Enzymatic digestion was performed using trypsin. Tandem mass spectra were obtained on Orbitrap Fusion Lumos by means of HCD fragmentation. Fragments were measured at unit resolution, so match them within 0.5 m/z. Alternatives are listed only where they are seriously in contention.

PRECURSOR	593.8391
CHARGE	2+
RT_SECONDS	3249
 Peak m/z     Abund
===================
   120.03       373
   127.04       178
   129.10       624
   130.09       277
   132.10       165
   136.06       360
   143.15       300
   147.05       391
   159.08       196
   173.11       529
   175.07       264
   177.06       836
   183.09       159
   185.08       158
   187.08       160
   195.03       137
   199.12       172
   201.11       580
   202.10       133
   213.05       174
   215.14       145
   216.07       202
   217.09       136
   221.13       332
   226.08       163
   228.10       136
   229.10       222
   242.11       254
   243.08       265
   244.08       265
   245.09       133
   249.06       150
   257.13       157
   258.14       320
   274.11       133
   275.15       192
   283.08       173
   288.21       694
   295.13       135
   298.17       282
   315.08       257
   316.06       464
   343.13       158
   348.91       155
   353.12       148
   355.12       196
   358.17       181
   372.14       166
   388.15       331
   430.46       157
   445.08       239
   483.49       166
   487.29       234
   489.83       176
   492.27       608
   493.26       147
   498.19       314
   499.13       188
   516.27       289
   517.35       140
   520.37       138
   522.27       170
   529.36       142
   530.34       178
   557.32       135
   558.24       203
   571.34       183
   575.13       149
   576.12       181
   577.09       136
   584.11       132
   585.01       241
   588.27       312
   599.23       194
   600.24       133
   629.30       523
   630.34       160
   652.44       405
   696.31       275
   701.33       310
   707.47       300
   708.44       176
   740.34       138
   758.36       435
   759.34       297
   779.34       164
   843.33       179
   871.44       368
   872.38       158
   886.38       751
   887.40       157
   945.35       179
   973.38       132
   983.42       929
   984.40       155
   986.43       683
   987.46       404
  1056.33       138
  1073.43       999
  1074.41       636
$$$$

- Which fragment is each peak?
  y1 147.05, y2 275.15, y3 388.15, y4 516.27, y5 629.30, y5(2+) 315.08, y6 758.36, y7 871.44, y8 986.43, y9 1073.43, b2 201.11, b3 316.06, b5 558.24, y2-18 257.13, y4-18 498.19, y6-18 740.34, b2-18 183.09, a2 173.11, a3 288.21, precursor-18(2+) 585.01, y5+i 630.34, y7+i 872.38, y8+i 987.46, y9+i 1074.41

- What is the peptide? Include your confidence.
  ISDLELQLQK
Est. probability: 99%

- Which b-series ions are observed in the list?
  b2, b3 and b5.

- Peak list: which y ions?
  y1, y2, y3, y4, y5, y6, y7, y8 and y9.